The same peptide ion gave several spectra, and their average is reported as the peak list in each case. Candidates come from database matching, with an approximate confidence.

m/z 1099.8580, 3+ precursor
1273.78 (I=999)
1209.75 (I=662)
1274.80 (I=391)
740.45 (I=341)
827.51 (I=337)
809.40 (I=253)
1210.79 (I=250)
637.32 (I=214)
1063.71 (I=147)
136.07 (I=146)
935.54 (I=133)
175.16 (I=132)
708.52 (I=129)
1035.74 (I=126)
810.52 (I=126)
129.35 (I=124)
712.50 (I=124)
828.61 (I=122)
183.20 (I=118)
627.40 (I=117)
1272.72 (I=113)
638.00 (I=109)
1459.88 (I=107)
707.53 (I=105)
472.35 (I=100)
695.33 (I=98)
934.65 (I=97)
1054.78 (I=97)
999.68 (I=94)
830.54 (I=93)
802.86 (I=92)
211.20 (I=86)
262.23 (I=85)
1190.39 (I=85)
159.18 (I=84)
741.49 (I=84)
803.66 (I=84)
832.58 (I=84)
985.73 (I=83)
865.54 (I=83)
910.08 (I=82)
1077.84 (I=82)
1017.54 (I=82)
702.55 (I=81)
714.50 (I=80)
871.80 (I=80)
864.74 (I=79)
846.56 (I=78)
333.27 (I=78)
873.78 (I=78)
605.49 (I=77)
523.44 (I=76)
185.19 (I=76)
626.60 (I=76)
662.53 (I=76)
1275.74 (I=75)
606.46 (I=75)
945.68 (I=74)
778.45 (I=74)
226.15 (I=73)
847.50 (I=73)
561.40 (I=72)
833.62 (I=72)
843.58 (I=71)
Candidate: HSNSSNISPGSGFFNASFSVPIQNLM[Oxidation]VEASR - 0.99
Mods: oxidation on M26 | Calculated mass: 3296.5520 Da | Matched intensity: 47% | Bonds covered: 15 of 30
Ion assignments:
ion	m/z
y1	175.16
y2	262.23
y3	333.27
y5	561.40
b6	627.40
y6	708.52
a7	712.50
b7	740.45
b7 isotope	741.49
b16++	802.86
b8-H2O	809.40
b8-H2O isotope	810.52
b8	827.51
b8 isotope	828.61
b17++	846.56
y8	935.54
y9	1063.71
b13	1272.72
y11	1273.78
y11 isotope	1274.80
y13	1459.88

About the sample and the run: Species: Zea mays. Precursor fragmentation: HCD. Fragment masses are of low resolution, good to about 0.5 m/z.